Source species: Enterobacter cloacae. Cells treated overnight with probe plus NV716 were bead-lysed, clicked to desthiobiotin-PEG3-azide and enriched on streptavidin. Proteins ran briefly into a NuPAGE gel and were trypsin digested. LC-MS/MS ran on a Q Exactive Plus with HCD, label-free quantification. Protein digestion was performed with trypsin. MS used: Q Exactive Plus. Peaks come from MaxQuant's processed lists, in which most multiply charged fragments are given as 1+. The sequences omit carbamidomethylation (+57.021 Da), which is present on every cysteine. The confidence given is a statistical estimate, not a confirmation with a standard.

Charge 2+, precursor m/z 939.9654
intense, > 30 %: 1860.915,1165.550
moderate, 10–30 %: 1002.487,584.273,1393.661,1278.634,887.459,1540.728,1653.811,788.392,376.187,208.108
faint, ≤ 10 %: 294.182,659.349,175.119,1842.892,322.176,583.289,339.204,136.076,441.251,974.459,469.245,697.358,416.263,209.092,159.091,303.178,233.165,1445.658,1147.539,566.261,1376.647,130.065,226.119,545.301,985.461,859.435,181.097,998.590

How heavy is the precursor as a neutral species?
1877.916 Da, which is the difference m/z − 1.00728 multiplied by 2.

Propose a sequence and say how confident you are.
QPIFDLYDVENEIQR
Assignment confidence: 0.99
Next best: none

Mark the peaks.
{"136.076": "imm(Y)", "175.119": "y1", "208.108": "b2-H2O", "209.092": "b2-NH3", "226.119": "b2", "303.178": "y2", "322.176": "b3-NH3", "339.204": "b3", "376.187": "internal IFD", "416.263": "y3", "469.245": "b4-NH3", "545.301": "y4", "584.273": "b5-NH3", "659.349": "y5", "788.392": "y6", "859.435": "b7-H2O", "887.459": "y7", "974.459": "b8-H2O", "985.461": "y8-NH3", "1002.487": "y8", "1147.539": "y9-H2O", "1165.550": "y9", "1278.634": "y10", "1376.647": "y11-NH3", "1393.661": "y11", "1445.658": "b12-H2O", "1540.728": "y12", "1653.811": "y13"}